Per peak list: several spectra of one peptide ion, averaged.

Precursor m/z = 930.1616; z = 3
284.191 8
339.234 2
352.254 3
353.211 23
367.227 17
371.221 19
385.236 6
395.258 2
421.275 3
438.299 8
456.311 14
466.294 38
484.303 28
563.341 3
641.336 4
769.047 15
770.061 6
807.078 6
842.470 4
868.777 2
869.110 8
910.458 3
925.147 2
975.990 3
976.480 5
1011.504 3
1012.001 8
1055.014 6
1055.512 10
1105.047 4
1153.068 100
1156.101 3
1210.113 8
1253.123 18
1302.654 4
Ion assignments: y7 at 842.470; y11++ at 641.336; y15++ at 910.458; y16++ at 975.990; y17++ at 1011.504; y18++ at 1055.014; y20++ at 1153.068; y22++ at 1253.123; y23++ at 1302.654; y23+++ at 868.777; b3 at 284.191; b4 at 371.221; b5 at 484.303; b4-H2O at 353.211; b5-H2O at 466.294; b6-H2O at 563.341; a5 at 456.311; y16++ iso1 at 976.480; y18++ iso1 at 1055.512
Call: ALVSLPVSAMFVYENPIDRPAETIR
How sure: 0.90
Alternatives: -
PTMs: none | Theoretical neutral mass: 2787.4629 Da | Intensity explained: 75% | Bond coverage: 10 of 24

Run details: The sample analysed here came from Zea mays. Peptide fragmentation: CID.